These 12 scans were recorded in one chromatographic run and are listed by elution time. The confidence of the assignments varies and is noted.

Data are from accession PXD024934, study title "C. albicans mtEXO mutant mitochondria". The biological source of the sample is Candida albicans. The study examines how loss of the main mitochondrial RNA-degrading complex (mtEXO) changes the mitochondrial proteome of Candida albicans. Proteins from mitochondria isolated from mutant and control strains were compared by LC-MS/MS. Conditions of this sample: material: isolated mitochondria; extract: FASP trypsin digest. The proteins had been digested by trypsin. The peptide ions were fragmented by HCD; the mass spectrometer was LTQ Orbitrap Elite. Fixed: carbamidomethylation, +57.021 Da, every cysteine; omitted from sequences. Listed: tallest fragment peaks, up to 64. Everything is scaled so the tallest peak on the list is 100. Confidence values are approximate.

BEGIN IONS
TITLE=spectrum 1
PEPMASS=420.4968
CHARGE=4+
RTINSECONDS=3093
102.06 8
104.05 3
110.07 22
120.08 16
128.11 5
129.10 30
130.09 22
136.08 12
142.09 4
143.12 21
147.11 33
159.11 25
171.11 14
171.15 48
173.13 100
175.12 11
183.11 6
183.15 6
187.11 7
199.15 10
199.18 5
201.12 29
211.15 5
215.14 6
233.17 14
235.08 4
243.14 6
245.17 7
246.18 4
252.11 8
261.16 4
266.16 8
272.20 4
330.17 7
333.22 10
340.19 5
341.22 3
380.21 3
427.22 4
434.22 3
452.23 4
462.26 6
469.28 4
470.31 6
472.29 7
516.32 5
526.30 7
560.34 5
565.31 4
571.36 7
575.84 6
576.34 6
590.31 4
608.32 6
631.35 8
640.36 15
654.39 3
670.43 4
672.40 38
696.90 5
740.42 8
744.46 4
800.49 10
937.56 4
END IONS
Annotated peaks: 147.11 (y1 +K), 246.18 (y2 +V), 333.22 (y3 +S), 462.26 (y4 +E), 672.40 (y6 +PL), 800.49 (y7 +K), 937.56 (y8 +H), 469.28 (y8++), 526.30 (y9++ +N), 575.84 (y10++ +V), 640.36 (y11++ +E), 696.90 (y12++ +L), 740.42 (y13++ +S), 199.15 (b2 +VV), 129.10 (y1-H2O), 130.09 (y1-NH3), 654.39 (y6-H2O), 631.35 (y11-H2O++), 171.15 (a2), 330.17 (int(SLE)), 340.19 (int(PLE)), 380.21 (int(NHK)), 427.22 (int(PLES)), 102.06 (Imm-E), 110.07 (Imm-H), 576.34 (y10++ 13C)
Ranking: {"VVSLEVNHKPLESVK as its M+1 isotope": "99%"}
Calculated monoisotopic mass: 1676.9461 Da | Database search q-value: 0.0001 | Precursor neutral mass: 1677.958 Da (M+1 peak)

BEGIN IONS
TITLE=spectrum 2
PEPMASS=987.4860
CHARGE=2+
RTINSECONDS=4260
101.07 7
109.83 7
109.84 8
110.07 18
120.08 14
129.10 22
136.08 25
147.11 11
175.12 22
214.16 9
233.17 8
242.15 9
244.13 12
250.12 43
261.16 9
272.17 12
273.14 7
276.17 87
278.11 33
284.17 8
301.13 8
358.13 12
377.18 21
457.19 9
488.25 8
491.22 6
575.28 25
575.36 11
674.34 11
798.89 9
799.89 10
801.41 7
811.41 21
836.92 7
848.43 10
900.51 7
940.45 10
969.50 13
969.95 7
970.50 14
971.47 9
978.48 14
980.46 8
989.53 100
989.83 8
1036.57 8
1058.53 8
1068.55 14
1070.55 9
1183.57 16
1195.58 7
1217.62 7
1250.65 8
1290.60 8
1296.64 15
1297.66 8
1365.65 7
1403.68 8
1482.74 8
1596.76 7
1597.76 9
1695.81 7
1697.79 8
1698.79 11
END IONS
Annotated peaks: 175.12 (y1 +R), 276.17 (y2 +T), 488.25 (y4 +PD), 575.28 (y5 +S), 674.34 (y6 +V), 811.41 (y7 +H), 940.45 (y8 +E), 1068.55 (y9 +K), 1183.57 (y10 +D), 1296.64 (y11 +L), 1482.74 (y12 +W), 1596.76 (y13 +N), 798.89 (y13++), 848.43 (y14++ +V), 278.11 (b2 +NY), 377.18 (b3 +V), 491.22 (b4 +N), 1697.79 (b14), 250.12 (a2), 978.48 (p-NH3++), 244.13 (int(DK)), 273.14 (int(NW-CO)), 301.13 (int(NW)), 110.07 (Imm-H), 136.08 (Imm-Y), 1597.76 (y13 13C), 1698.79 (b14 13C)
Ranking: {"NYVNWLDKEHVSPDTR as its M+1 isotope": "99%"}
Calculated monoisotopic mass: 1971.9439 Da | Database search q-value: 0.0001 | Precursor neutral mass: 1972.957 Da (M+1 peak)

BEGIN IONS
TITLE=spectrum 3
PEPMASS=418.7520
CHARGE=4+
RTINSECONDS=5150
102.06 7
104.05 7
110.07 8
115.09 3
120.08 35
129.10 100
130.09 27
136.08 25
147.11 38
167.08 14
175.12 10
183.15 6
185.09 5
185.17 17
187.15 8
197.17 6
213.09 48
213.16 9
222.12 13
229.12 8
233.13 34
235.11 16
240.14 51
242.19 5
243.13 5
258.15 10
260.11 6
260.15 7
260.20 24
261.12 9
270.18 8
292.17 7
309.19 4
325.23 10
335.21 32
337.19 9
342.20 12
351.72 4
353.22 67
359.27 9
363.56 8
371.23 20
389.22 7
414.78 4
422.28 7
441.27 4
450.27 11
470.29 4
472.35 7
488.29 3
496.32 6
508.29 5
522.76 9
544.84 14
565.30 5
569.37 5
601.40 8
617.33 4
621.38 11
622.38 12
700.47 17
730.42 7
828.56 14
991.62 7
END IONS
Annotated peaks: 147.11 (y1 +K), 260.20 (y2 +L), 359.27 (y3 +V), 472.35 (y4 +L), 700.47 (y6 +VE), 828.56 (y7 +K), 414.78 (y7++), 991.62 (y8 +Y), 496.32 (y8++), 544.84 (y9++ +P), 363.56 (y9+++), 258.15 (b2 +EK), 371.23 (b3 +I), 129.10 (y1-H2O), 130.09 (y1-NH3), 242.19 (y2-H2O), 240.14 (b2-H2O), 353.22 (b3-H2O), 450.27 (b4-H2O), 565.30 (b5-H2O), 102.06 (a1), 185.09 (int(PD-CO)), 185.17 (int(LV-CO)), 213.09 (int(PD)), 213.16 (int(LV)), 229.12 (int(VE)), 233.13 (int(PY-CO)), 243.13 (int(EL)), 261.12 (int(PY)), 292.17 (int(YK)), 342.20 (int(VEL)), 389.22 (int(PYK)), 441.27 (int(VELV)), 488.29 (int(PYKV)), 617.33 (int(PYKVE)), 730.42 (int(PYKVEL)), 136.08 (Imm-Y)
Ranking: {"EKIPDPYKVELVLK as its M+1 isotope": "99%"}
Calculated monoisotopic mass: 1669.9655 Da | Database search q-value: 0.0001 | Precursor neutral mass: 1670.979 Da (M+1 peak)

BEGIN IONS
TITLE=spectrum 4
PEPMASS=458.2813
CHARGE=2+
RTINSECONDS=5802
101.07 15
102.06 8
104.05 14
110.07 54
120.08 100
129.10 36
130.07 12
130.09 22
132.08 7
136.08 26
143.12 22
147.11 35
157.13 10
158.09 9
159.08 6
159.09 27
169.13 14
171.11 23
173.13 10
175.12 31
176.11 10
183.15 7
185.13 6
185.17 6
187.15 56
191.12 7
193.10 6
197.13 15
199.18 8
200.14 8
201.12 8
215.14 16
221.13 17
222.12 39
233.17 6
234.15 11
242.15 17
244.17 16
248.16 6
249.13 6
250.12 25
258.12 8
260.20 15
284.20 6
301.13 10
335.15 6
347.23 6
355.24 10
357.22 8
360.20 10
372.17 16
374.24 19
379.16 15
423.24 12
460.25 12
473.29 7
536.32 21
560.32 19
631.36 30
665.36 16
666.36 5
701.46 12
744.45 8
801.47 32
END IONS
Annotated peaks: 147.11 (y1 +K), 260.20 (y2 +L), 374.24 (y3 +N), 560.32 (y4 +W), 631.36 (y5 +A), 744.45 (y6 +L), 801.47 (y7 +G), 171.11 (b2 +LG), 284.20 (b3 +L), 355.24 (b4 +A), 129.10 (y1-H2O), 130.09 (y1-NH3), 357.22 (y3-NH3), 143.12 (a2), 242.15 (int(GLA)), 372.17 (int(AWN)), 159.09 (Imm-W)
Ranking: {"LGLAWNLK as its M+1 isotope": "99%"}
Calculated monoisotopic mass: 913.5385 Da | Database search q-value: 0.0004 | Precursor neutral mass: 914.548 Da (M+1 peak)

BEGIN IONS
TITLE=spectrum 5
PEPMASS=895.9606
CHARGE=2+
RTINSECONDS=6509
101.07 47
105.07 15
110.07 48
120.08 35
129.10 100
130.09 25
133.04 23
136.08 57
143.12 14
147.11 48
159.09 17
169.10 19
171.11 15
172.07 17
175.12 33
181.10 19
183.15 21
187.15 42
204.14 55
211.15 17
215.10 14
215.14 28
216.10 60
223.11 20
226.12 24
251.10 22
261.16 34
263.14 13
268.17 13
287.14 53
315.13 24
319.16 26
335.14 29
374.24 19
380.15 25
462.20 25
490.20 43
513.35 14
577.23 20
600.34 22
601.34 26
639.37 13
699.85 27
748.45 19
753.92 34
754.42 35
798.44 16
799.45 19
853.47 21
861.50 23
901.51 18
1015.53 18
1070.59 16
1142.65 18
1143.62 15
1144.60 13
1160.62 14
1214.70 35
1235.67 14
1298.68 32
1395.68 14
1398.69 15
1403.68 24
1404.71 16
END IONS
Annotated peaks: none made
Ranking: unidentified
Precursor neutral mass: 1789.907 Da

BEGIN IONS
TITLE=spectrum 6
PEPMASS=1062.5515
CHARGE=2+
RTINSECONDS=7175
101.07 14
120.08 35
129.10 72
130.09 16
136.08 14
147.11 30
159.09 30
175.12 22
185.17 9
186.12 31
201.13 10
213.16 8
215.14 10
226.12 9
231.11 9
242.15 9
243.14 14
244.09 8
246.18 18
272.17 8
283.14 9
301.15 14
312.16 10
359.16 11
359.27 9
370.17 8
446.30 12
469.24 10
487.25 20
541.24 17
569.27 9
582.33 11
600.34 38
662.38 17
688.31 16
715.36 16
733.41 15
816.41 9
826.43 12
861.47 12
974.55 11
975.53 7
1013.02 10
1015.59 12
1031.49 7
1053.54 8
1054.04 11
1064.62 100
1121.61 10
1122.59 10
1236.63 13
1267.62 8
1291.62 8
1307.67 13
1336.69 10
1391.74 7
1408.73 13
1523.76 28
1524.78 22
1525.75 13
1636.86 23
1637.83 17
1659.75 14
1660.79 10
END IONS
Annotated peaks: 147.11 (y1 +K), 246.18 (y2 +V), 359.27 (y3 +L), 446.30 (y4 +S), 662.38 (y6 +SE), 733.41 (y7 +A), 861.47 (y8 +Q), 974.55 (y9 +L), 1121.61 (y10 +F), 1236.63 (y11 +D), 1307.67 (y12 +A), 1408.73 (y13 +T), 1523.76 (y14 +D), 1636.86 (y15 +I), 359.16 (b4), 487.25 (b5 +K), 600.34 (b6 +I), 715.36 (b7 +D), 816.41 (b8 +T), 129.10 (y1-H2O), 130.09 (y1-NH3), 469.24 (b5-H2O), 582.33 (b6-H2O), 1659.75 (b16-H2O), 1660.79 (b16-NH3), 1053.54 (p-NH3++), 185.17 (int(LV-CO)), 186.12 (int(GK)), 201.13 (int(SL)), 213.16 (int(LV)), 242.15 (int(LQ)), 301.15 (int(DGK)), 101.07 (Imm-Q), 120.08 (Imm-F), 1054.04 (p-NH3++ 13C)
Ranking: {"VSDGKIDTADFLQASESLVK as its M+1 isotope": "99%"}
Calculated monoisotopic mass: 2122.0794 Da | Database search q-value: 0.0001 | Precursor neutral mass: 2123.088 Da (M+1 peak)

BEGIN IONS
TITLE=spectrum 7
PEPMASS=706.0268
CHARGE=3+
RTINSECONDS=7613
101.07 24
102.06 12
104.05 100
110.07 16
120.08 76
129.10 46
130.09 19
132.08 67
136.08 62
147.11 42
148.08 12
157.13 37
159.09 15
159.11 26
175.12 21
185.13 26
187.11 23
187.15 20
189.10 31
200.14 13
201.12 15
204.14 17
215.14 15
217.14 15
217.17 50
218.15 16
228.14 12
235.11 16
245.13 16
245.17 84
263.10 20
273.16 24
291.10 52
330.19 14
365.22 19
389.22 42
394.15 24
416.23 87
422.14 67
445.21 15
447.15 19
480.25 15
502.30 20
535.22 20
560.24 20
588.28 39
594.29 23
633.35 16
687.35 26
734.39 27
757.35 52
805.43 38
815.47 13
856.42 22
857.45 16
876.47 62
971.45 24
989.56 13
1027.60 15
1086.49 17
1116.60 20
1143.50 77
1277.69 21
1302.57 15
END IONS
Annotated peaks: 175.12 (y1 +R), 416.23 (y4 +PSG), 588.28 (y6 +GD), 687.35 (y7 +V), 857.45 (y9 +GL), 104.05 (Imm-M)
Ranking: {"MSGNDVVGLVGGATGLVGDPSGR as its M+1 isotope": "60%"}
Precursor neutral mass: 2115.059 Da (M+1 peak)

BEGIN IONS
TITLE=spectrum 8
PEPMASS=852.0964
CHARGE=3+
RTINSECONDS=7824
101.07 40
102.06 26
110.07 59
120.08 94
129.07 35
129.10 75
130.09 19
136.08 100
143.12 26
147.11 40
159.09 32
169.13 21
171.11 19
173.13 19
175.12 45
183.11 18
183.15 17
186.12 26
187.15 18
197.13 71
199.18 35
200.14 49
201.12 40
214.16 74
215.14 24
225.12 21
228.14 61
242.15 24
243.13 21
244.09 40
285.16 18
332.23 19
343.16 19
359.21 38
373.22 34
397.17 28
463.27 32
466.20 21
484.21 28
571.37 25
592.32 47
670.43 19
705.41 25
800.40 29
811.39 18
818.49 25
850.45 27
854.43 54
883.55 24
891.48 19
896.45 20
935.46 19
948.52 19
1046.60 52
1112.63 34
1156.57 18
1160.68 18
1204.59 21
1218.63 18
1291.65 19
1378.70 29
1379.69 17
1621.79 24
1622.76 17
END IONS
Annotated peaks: 147.11 (y1 +K), 332.23 (y3 +GK), 463.27 (y4 +M), 592.32 (y5 +E), 705.41 (y6 +I), 818.49 (y7 +L), 1291.65 (y11), 1378.70 (y12 +S), 1621.79 (y14 +NE), 811.39 (y14++), 896.45 (y16++ +GI), 242.15 (b2 +QI), 129.10 (y1-H2O), 130.09 (y1-NH3), 225.12 (b2-NH3), 397.17 (b4-NH3), 484.21 (b5-NH3), 800.40 (b8-H2O), 1156.57 (b11-H2O), 101.07 (a1), 214.16 (a2), 285.16 (int(GIN)), 102.06 (Imm-E), 120.08 (Imm-F)
Ranking: {"QIGDSFLGINESDTEQLIEMGKK as its M+2 isotope": "99%"}
Calculated monoisotopic mass: 2551.2476 Da | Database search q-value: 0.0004 | Precursor neutral mass: 2553.267 Da (M+2 peak)

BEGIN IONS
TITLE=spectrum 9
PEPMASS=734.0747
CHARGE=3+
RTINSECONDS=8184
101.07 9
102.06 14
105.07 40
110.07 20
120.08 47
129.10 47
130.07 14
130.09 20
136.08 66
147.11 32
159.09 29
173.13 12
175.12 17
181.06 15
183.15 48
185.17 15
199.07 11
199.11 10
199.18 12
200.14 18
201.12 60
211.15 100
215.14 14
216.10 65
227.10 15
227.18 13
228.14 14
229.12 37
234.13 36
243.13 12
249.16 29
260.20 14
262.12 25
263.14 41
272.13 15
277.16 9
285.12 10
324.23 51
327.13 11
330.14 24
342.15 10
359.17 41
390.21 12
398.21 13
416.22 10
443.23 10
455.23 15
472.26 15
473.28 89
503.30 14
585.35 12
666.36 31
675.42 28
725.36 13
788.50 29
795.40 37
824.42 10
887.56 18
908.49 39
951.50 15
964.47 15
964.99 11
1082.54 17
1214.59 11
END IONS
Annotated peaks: 147.11 (y1 +K), 260.20 (y2 +I), 788.50 (y7), 887.56 (y8 +V), 216.10 (b2 +SQ), 330.14 (b3 +N), 443.23 (b4 +L), 1214.59 (b10), 129.10 (y1-H2O), 130.09 (y1-NH3), 199.07 (b2-NH3), 1082.54 (b9-NH3), 101.07 (Imm-Q), 159.09 (Imm-W)
Ranking: {"SQNLLNDKWDVVLSNTLIK": "99%"}
Calculated monoisotopic mass: 2199.1899 Da | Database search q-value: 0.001 | Precursor neutral mass: 2199.202 Da

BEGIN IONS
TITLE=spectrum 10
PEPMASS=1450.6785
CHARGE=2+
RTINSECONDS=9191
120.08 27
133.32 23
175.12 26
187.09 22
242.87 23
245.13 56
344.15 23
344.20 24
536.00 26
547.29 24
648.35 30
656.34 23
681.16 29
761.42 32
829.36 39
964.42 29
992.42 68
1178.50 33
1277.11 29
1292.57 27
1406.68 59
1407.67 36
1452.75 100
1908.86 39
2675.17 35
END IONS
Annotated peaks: 648.35 (y5), 761.42 (y6 +L), 1406.68 (y11), 829.36 (b7), 992.42 (b8 +Y), 1178.50 (b9 +W), 964.42 (a8), 120.08 (Imm-F)
Ranking: {"TAQDFEHYWLNSPQYQELMQEIK as its M+2 isotope": "35%", "TAQDFEHYWLN[+0.9840]SPQYQELMQEIK as its M+1 isotope": "30%", "TAQDFEHYWLNSPQ[+0.9840]YQELMQEIK as its M+1 isotope": "10%", "TAQDFEHYWLNSPQYQ[+0.9840]ELMQEIK as its M+1 isotope": "10%"}
Precursor neutral mass: 2899.342 Da (M+2 peak)

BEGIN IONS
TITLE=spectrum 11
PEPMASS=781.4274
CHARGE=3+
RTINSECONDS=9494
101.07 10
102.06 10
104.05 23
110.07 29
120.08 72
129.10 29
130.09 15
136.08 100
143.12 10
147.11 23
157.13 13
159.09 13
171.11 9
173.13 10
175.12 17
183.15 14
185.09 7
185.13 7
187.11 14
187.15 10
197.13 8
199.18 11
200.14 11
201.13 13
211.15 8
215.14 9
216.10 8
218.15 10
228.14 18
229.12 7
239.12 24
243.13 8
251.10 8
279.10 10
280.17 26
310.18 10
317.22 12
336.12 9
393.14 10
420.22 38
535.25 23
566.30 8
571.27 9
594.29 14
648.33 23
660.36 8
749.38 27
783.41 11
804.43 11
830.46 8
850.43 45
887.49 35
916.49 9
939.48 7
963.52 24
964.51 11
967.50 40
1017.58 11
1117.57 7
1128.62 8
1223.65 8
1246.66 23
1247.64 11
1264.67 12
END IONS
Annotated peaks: 175.12 (y1 +R), 420.22 (y4 +GTS), 535.25 (y5 +D), 648.33 (y6 +I), 749.38 (y7 +T), 850.43 (y8 +T), 963.52 (y9 +L), 594.29 (b5), 804.43 (b7 +PI), 967.50 (b8 +Y), 1264.67 (b11 +PLS), 310.18 (b3-H2O), 1246.66 (b11-H2O), 187.11 (a2), 566.30 (a5), 173.13 (int(LS-CO)), 183.15 (int(PI-CO)), 187.15 (int(LT-CO)), 197.13 (int(LT-H2O)), 201.13 (int(LS)), 211.15 (int(PI)), 215.14 (int(LT)), 229.12 (int(DL)), 243.13 (int(LE)), 102.06 (Imm-E), 110.07 (Imm-H), 136.08 (Imm-Y)
Ranking: {"VDLEHPIYPLSILTTIDGTSR as its M+2 isotope": "99%"}
Calculated monoisotopic mass: 2339.2373 Da | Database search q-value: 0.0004 | Precursor neutral mass: 2341.260 Da (M+2 peak)

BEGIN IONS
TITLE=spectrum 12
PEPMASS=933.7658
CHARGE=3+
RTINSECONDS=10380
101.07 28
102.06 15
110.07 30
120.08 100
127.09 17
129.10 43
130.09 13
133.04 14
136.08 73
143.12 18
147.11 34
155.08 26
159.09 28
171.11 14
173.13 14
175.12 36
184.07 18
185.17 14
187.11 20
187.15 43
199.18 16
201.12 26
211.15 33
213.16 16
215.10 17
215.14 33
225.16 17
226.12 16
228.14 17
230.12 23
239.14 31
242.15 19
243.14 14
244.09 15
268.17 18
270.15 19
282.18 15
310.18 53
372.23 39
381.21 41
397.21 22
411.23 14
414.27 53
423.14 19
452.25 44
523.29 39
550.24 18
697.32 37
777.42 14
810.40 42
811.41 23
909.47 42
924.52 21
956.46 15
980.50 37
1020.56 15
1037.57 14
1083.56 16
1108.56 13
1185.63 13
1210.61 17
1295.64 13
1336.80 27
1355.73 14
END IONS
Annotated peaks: 175.12 (y1 +R), 550.24 (y4 +CNT), 697.32 (y5 +F), 810.40 (y6 +I), 909.47 (y7 +V), 980.50 (y8 +A), 1108.56 (y9 +Q), 423.14 (b3 +FDC), 101.07 (Imm-Q), 120.08 (Imm-F), 133.04 (Imm-C(cam)), 136.08 (Imm-Y)
Ranking: {"FDCLCDLYDSISVTQAVIFCNTR as its M+2 isotope": "90%"}
Calculated monoisotopic mass: 2796.2557 Da | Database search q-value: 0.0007 | Precursor neutral mass: 2798.276 Da (M+2 peak)